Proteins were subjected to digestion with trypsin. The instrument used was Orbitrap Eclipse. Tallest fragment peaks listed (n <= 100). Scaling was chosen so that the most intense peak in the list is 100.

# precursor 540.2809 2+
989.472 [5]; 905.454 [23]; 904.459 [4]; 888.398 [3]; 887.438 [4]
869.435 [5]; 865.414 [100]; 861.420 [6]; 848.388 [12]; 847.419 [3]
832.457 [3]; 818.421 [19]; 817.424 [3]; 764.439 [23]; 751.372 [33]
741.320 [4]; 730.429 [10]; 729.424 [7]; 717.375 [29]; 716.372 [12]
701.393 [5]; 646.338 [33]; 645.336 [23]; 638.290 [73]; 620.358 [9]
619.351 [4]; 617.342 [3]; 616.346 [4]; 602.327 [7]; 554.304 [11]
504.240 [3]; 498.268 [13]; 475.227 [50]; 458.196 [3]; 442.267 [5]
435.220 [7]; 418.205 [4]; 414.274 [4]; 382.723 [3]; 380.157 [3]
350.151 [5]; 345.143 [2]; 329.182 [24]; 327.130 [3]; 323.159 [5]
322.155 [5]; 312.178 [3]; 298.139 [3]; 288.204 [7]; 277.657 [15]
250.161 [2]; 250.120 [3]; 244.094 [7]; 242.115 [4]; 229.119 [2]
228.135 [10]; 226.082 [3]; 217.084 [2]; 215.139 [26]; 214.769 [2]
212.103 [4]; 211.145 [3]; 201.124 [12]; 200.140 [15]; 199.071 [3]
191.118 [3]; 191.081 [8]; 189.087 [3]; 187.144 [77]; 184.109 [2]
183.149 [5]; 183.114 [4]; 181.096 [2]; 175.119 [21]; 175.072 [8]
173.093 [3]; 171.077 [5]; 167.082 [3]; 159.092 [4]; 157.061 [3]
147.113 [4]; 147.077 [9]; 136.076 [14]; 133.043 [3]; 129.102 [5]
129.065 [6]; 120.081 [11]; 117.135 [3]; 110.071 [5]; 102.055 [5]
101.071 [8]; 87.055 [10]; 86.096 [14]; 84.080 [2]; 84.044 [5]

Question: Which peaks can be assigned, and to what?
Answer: [(175.119, "y1"), (418.205, "y4"), (475.227, "y5"), (638.290, "y6"), (751.372, "y7"), (865.414, "y8"), (215.139, "b2"), (329.182, "b3"), (442.267, "b4"), (458.196, "y5-NH3"), (848.388, "y8-NH3"), (187.144, "a2"), (414.274, "a4"), (101.071, "internal GA-CO"), (129.065, "internal GA"), (200.140, "internal LN-CO"), (228.135, "internal LN"), (244.094, "internal AGD"), (86.096, "imm. L/I"), (87.055, "imm. N"), (136.076, "imm. Y")]

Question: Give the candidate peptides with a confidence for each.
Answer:
#1 TLNLYGAGDR	90%

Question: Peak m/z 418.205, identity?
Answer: The peak at m/z 418.205 belongs to y4, i.e. the last 4 residues (AGDR), charge 1+.

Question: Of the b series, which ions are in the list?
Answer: b2, b3 and b4.

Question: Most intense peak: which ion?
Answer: m/z 865.414: y8, the last 8 residues (NLYGAGDR), charge 1+.